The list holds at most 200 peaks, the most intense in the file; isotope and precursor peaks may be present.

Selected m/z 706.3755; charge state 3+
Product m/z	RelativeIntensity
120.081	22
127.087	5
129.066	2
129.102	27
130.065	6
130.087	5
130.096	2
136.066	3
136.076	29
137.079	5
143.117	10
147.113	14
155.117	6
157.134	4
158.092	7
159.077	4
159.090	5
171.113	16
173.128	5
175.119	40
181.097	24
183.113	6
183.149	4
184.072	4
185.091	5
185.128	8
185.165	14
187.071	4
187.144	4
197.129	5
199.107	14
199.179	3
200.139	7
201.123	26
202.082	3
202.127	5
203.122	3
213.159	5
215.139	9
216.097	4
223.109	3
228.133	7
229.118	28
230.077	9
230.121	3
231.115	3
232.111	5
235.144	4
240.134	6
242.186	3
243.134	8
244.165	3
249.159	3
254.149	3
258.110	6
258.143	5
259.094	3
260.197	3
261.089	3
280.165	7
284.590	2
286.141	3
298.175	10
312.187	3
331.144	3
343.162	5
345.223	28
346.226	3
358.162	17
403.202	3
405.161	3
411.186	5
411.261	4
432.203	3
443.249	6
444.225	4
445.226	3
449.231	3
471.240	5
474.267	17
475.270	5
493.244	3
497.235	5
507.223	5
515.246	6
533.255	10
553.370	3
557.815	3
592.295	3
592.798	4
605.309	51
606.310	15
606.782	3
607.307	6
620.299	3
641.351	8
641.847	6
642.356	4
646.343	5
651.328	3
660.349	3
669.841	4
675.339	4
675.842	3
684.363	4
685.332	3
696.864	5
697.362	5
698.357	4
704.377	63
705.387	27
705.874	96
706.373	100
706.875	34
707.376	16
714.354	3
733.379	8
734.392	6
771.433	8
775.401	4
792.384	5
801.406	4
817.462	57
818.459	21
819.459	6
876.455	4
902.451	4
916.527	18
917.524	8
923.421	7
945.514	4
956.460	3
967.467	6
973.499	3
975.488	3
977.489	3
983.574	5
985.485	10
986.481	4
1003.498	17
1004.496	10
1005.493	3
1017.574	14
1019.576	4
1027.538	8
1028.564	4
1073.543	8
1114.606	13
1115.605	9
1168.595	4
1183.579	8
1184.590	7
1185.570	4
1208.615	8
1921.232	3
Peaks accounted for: y1 +R (175.119), y3 +GI (345.223), y4 +E (474.267), y5 +M (605.309), y6 +V (704.377), y7 +I (817.462), y8 +V (916.527), y9 +T (1017.574), y10 2+ +P (557.815), b2 +VE (229.118), b3 +E (358.162), b4 +I (471.240), b7 +KSD (801.406), b8 +T (902.451), b9 +T (1003.498), y1-NH3 (158.092), b9-H2O (985.485), b9-H2O 2+ (493.244), b11-H2O (1183.579), b11-H2O 2+ (592.295), b11-NH3 2+ (592.798), a2 (201.123), a4 (443.249), prec 3+ (706.373), int GI-CO (143.117), int EG-CO (159.077), int GI (171.113), int TP-H2O (181.097), int VI-CO (185.165), int EG (187.071), int TP (199.107), int VM-CO (203.122), int VI (213.159), int EI-CO (215.139), int VM (231.115), int IK (242.186), int EI (243.134), int EE (259.094), int ME (261.089), int PTV-H2O (280.165), int PTV (298.175), int SDTT (405.161), int PTVI (411.261), a2 iso1 (202.127), b2 iso1 (230.121), y3 iso1 (346.226), y4 iso1 (475.270), y5 iso1 (606.310), y7 iso1 (818.459), y7 iso2 (819.459), y8 iso1 (917.524), b9-H2O iso1 (986.481), b9 iso1 (1004.496), b9 iso2 (1005.493), b11-H2O iso1 (1184.590)
Best hit: VEEIKSDTTPTVIVMEGIR
Probability correct: 0.99
Modified residues: none
Molecular formula: C91H157N23O32S
Calculated mass: 2116.1086 Da
Error: -1.8 ppm
Share of listed intensity explained: 52%
Bonds covered: 14 of 18
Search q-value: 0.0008
Order taken from the database: V1-E2, K5-D7, G17-I18

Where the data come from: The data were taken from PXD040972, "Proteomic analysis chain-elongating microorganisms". Experimental condition: organism: Clostridium kluyveri-dominated enrichment culture; material: cell pellet; medium: mineral medium. The digestion used trypsin. Recorded with HCD fragmentation (instrument: Q Exactive).